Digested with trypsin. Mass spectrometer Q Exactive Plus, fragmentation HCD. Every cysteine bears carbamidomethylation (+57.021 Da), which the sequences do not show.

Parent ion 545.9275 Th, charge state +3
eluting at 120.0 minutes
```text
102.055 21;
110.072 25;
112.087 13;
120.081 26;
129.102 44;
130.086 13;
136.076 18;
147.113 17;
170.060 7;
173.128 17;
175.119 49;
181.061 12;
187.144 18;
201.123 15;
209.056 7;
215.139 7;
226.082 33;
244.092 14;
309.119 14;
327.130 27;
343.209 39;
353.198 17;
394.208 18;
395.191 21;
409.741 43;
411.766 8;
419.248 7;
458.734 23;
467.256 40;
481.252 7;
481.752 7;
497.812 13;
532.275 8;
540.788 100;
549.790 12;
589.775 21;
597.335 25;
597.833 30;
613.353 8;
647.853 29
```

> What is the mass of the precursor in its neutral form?
1634.761 Da, found by subtracting 1.00728 from the m/z and multiplying the difference by 3.

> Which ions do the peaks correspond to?
102.055,a1
110.072,Imm-H
112.087,Imm-R-17
120.081,Imm-F
175.119,y1
187.144,int. TL-28
215.139,int. TL
226.082,b2-18
244.092,b2
327.130,b3-18
343.209,y3
353.198,y6-98^2+
409.741,y7-98^2+
458.734,y7^2+
467.256,y8-98^2+
540.788,y9-98^2+
589.775,y9^2+
597.335,y10-98^2+
597.833,y10-98^2+ isotope
647.853,y11-98^2+

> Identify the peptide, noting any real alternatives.
ENTLFDIHRS(ph)PAR - 99%